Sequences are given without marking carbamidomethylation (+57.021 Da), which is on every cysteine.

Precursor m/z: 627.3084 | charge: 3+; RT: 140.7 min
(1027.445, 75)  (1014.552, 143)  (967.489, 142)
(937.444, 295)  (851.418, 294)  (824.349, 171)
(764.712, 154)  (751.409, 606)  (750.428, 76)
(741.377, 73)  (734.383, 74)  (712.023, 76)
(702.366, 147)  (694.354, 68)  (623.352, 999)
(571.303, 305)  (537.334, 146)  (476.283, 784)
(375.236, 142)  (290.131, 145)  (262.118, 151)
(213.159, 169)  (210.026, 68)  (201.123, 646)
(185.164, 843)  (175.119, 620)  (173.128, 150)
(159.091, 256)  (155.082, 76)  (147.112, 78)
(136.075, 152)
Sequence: FNAVHALCSEQFTTVR
Probability: 0.90
Precursor error: -0.7 ppm; Bond coverage: 7 of 15; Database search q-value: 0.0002; Protein: 3-deoxy-D-manno-octulosonic acid transferase (waaA, Q88D99); Protein positions: 277-292; Stretches of unproven order: F1-N2, A3-C8, S9-E10, T14-V15
Peak labels:
m/z 173.13: internal TV-CO
m/z 175.12: y1
m/z 201.12: internal TV
m/z 262.12: b2
m/z 375.24: y3
m/z 476.28: y4
m/z 623.35: y5
m/z 734.38: y6-NH3
m/z 751.41: y6
m/z 967.49: y8

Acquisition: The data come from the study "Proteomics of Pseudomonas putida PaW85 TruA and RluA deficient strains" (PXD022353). The sample material stems from Pseudomonas putida KT2440. Conditions of this sample: strain: PaW85 (KT2440 isogenic); material: whole cells; genotype: wild type; medium: M9 glucose + casamino acids; time: mid-log phase. The proteins underwent trypsin digestion. Tandem mass spectra were obtained on LTQ Orbitrap XL.